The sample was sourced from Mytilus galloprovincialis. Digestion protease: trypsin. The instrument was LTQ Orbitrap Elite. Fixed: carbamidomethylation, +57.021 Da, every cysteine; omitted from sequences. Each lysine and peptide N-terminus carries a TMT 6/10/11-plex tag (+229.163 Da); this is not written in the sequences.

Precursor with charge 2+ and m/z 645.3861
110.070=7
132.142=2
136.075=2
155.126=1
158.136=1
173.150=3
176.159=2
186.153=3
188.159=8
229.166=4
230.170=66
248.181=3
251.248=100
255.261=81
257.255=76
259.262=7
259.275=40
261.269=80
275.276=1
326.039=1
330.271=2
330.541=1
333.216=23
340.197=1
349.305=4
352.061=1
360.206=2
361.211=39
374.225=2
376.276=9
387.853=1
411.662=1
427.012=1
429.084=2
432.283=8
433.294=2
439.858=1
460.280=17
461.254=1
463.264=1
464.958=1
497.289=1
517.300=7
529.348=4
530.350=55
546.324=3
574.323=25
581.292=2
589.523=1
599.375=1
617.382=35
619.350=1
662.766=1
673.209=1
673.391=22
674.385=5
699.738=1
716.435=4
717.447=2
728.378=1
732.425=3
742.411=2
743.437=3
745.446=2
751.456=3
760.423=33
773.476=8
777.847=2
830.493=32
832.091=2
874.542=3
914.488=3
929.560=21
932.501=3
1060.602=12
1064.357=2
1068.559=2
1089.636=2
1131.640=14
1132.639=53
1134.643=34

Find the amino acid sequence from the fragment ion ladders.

Precursor (2+) at m/z 645.3861: neutral mass 1288.758 Da.

In the y series, reading runs from the C-terminus and begins at water plus a proton (19.018):
y1 376.276: +357.258 = K(+229.16)
y2 433.294: +57.018 = G
y3 530.350: +97.056 = P
y4 617.382: +87.032 = S
y(n) 773.476: +156.094 = possibly R, or G + V (order not shown)
y(n) 830.493: +57.017 = G
y(n) 929.560: +99.067 = V
End of the y ladder to MH+: 360.20 = M with the terminal +229.16

b series, N-terminal residue first, counted from a proton (1.007):
b1 361.211: +360.204 = M with the terminal +229.16
b2 460.280: +99.069 = V
b3 517.300: +57.020 = G
b4 574.323: +57.023 = G
b5 673.391: +99.068 = V
b6 760.423: +87.032 = S
Gap from the last b ion to MH+ - H2O: 511.33 = a gap, not read here

Result: MVGGVSPGK, 1288.758 Da (calculated).

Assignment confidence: 99%
What each peak is: 230.170 = intact tag; 333.216 = a1; 361.211 = b1; 376.276 = y1; 432.283 = a2; 433.294 = y2; 460.280 = b2; 517.300 = b3; 530.350 = y3; 546.324 = a4; 574.323 = b4; 599.375 = y4-H2O; 617.382 = y4; 673.391 = b5; 732.425 = a6; 742.411 = b6-H2O; 760.423 = b6; 773.476 = y6; 830.493 = y7; 929.560 = y8